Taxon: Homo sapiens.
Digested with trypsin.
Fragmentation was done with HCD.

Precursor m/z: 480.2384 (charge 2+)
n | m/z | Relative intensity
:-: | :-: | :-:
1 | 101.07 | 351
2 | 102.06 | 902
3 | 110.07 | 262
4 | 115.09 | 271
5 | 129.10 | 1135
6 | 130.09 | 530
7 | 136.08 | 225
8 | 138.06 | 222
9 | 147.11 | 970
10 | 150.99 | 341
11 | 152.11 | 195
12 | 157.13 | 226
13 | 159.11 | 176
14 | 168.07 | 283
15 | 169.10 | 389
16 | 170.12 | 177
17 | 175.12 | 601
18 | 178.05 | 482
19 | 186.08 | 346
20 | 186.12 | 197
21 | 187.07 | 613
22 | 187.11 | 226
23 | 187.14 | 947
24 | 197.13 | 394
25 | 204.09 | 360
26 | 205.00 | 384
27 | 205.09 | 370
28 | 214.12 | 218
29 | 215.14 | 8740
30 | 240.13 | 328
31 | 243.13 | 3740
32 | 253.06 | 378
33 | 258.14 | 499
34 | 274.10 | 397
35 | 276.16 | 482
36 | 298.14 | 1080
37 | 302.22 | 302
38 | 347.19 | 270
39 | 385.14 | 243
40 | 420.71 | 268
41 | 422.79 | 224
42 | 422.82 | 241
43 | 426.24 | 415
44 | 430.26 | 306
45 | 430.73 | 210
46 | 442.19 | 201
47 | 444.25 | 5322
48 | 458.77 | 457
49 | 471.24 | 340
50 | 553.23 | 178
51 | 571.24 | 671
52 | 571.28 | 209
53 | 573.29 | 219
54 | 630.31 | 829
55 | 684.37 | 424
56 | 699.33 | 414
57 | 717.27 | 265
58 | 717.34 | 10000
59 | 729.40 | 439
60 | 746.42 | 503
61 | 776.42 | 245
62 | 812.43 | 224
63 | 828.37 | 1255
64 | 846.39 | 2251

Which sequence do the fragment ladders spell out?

A precursor at m/z 480.2384 with charge 2+ means a neutral mass of 958.462 Da.

From the C-terminus, the y series, with water plus one proton (19.018) as its origin:
y1 147.11: +128.09 = K
y2 276.16: +129.05 = E
y3 347.19: +71.03 = A
y4 444.25: +97.06 = P
y5 573.29: +129.04 = E
y6 630.31: +57.02 = G
y7 717.34: +87.03 = S
y8 846.39: +129.05 = E
Gap between the last y ion and the whole peptide (MH+): 113.08 = L/I

matched_peptide = LESGEPAEK; calculated_mass = 958.461 Da. Caveat: nothing in these steps tells L from I.

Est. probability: 0.99
Peak labels: {"Imm-E": 102.06, "y1-H2O": 129.10, "y1-NH3": 130.09, "y1": 147.11, "internal PA": 169.10, "internal GE": 187.07, "a2": 215.14, "b2": 243.13, "y2-H2O": 258.14, "internal ESG": 274.10, "y2": 276.16, "internal EPA": 298.14, "y3": 347.19, "y4-H2O": 426.24, "y4": 444.25, "y5": 573.29, "y6": 630.31, "y7-H2O": 699.33, "y7": 717.34, "y8-H2O": 828.37, "y8": 846.39}